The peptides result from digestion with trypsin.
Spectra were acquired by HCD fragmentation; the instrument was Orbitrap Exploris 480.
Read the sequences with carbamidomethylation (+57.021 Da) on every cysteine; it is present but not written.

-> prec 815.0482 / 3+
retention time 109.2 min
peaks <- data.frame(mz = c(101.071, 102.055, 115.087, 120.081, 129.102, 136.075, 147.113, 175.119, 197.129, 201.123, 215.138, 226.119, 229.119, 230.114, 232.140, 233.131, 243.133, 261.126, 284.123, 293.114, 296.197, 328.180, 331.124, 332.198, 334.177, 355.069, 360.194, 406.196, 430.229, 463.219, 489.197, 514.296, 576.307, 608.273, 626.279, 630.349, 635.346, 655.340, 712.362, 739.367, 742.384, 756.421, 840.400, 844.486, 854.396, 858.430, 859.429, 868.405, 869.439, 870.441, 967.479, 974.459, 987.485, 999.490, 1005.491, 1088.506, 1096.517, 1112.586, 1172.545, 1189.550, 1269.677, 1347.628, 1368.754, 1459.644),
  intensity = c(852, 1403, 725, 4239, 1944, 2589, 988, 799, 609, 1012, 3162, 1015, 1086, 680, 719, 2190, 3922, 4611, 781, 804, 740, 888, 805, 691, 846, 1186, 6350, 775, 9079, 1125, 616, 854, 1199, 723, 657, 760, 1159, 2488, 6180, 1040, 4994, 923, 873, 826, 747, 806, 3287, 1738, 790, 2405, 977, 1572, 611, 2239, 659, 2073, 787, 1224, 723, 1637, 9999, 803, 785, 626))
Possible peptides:
- LEYGLYEVESATNDFGPQPGEK - 99%
Chemical formula: C109H159N25O39
Theoretical neutral mass: 2442.1227 Da
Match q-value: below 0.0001
Source protein: Isoleucine--tRNA ligase (ileS, Q1MKW8)
Location: 278-299
Order taken from the database: L1-E2, S10-A11, P17-Q18, P19-E21
Ion assignments:
101.071,immonium Q
102.055,immonium E
120.081,immonium F
129.102,y1-H2O
136.075,immonium Y
147.113,y1
201.123,internal-EV-CO
215.138,a2
226.119,internal-PQ
229.119,internal-EV
243.133,b2
284.123,internal-PGE
293.114,internal-EY
328.180,y6++
331.124,internal-TND
334.177,internal-YGL
406.196,b3
430.229,y4
463.219,b4
576.307,b5
655.340,y6
712.362,y7
739.367,b6
859.429,y8
868.405,b7
967.479,b8
974.459,y9
1088.506,y10
1096.517,b9
1189.550,y11
1347.628,y13
1459.644,y14-NH3